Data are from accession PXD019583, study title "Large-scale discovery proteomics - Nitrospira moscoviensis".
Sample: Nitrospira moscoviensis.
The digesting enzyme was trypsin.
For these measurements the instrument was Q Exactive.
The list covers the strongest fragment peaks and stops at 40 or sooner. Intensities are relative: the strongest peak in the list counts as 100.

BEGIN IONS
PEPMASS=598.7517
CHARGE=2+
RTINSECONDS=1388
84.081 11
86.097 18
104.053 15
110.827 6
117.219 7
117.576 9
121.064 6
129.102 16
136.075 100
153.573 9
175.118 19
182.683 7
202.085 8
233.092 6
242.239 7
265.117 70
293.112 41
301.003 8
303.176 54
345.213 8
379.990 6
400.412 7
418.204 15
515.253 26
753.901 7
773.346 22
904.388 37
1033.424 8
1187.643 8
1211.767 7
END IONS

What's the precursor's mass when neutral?
With 1.00728 as the proton mass, (m/z − 1.00728) × 2 = 1195.489 Da.

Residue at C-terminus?
That is arginine (R).

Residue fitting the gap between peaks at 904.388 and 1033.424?
The distance between the peaks is 129.036, which fits the residue mass of glutamate (E), 129.043.

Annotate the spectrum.
y(1) 175.118
y(3) 303.176
y(4) 418.204
y(5) 515.253
y(8) 773.346
y(9) 904.388
y(10) 1033.424
b(2) 293.112
a(2) 265.117
imm(M) 104.053
imm(Y) 136.075

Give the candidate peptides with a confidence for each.
YEMGNSPN(deam)GAR
Estimated probability: 99%
Runners-up: n/a

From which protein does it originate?
Lipoprotein SmpA/OmlA domain-containing protein (NITMOv2_4555, A0A0K2GJA1), residues 69 to 79.

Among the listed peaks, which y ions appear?
y1, y3, y4, y5, y8, y9 and y10.

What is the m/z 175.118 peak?
m/z 175.118: y(1), the last residue (R), charge 1+.

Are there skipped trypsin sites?
The peptide contains none.